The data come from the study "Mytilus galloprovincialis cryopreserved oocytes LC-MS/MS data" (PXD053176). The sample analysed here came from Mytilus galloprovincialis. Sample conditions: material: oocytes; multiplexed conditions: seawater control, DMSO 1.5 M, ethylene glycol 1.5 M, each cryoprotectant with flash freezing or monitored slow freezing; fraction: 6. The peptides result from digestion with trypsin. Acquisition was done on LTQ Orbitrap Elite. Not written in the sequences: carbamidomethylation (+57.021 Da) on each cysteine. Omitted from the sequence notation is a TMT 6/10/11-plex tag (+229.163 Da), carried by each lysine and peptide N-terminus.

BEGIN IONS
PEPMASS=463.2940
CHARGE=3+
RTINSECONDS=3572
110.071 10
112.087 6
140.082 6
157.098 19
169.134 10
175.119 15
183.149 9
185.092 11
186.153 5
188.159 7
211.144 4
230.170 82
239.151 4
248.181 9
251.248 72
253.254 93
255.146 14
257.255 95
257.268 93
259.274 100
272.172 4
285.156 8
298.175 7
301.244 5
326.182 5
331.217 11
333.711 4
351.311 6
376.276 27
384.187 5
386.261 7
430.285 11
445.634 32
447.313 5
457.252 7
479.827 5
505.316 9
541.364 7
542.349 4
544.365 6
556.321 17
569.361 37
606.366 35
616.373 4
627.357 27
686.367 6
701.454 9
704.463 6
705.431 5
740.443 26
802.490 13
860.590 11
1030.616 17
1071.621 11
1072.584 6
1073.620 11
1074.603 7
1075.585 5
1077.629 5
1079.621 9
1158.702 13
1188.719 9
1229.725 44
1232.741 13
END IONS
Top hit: TVRPVTEK
Reliability: probable, 90%
PTMs: only the fixed ones | Calculated mass: 1386.8600 Da | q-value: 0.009 | Measured neutral mass: 1386.860 Da
Annotation:
ion	m/z
Imm-R-NH3	112.087
intact tag	230.170
b1	331.217
b4-NH3²⁺	333.711
y1	376.276
b2	430.285
y2	505.316
b3-NH3	569.361
y3	606.366
y4	705.431
y5	802.490